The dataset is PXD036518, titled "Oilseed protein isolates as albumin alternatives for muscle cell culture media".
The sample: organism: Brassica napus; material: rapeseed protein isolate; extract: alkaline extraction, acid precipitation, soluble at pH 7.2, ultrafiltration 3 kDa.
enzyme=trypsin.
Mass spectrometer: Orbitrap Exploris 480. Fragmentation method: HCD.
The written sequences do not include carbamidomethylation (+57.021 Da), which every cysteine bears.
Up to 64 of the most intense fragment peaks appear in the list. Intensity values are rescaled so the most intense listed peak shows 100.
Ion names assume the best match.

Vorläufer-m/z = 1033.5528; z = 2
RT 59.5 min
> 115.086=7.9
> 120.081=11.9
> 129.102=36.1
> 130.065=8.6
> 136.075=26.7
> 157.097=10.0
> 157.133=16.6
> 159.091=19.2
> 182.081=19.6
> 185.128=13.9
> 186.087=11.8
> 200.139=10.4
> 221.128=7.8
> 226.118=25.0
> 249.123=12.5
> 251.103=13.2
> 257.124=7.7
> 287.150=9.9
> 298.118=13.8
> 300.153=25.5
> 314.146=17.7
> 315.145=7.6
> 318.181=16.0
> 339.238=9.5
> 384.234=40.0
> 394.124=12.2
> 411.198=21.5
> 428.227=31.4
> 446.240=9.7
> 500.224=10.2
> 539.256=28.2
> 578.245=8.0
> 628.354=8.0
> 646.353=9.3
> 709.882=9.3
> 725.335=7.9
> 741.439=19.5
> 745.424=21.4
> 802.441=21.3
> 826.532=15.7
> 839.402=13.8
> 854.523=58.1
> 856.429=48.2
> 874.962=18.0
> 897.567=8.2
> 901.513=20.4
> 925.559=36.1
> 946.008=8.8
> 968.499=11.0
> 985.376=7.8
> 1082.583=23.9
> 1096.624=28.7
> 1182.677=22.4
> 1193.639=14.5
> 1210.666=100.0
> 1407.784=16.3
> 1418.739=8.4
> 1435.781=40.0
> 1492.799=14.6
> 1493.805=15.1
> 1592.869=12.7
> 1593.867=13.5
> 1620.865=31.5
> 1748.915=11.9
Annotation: y2 318.181 | y3 446.240 | y7 856.429 | b3 384.234 | b5 628.354 | b6 741.439 | b7 854.523 | b8 925.559 | b10 1096.624 | b11 1210.666 | b13 1435.781 | b14 1492.799 | b15 1620.865 | b16 1748.915 | b16 2+ 874.962 | y3-H2O 428.227 | y7-NH3 839.402 | b11-NH3 1193.639 | b13-NH3 1418.739 | b13-NH3 2+ 709.882 | a2 200.139 | a7 826.532 | a8 897.567 | a11 1182.677 | a13 1407.784 | a15 1592.869 | int(LA-CO) 157.133 | int(LA) 185.128 | int(QG) 186.087 | int(PQ) 226.118 | int(QQ) 257.124 | int(QW-CO) 287.150 | int(QGQ) 314.146 | int(QW) 315.145 | int(PQGQ) 411.198 | int(GQQW) 500.224 | int(PQGQQ) 539.256 | int(PQGQQW) 725.335 | imm. F 120.081 | imm. W 159.091 | b14 iso1 1493.805 | a15 iso1 1593.867
Proposed sequence: NLRPFLLAGNNPQGQQWL
How sure: 0.50
Close rivals: NLRPFLIAGNNPQGQQWL (confidence 0.50)
Precursor neutral mass: 2065.091 Da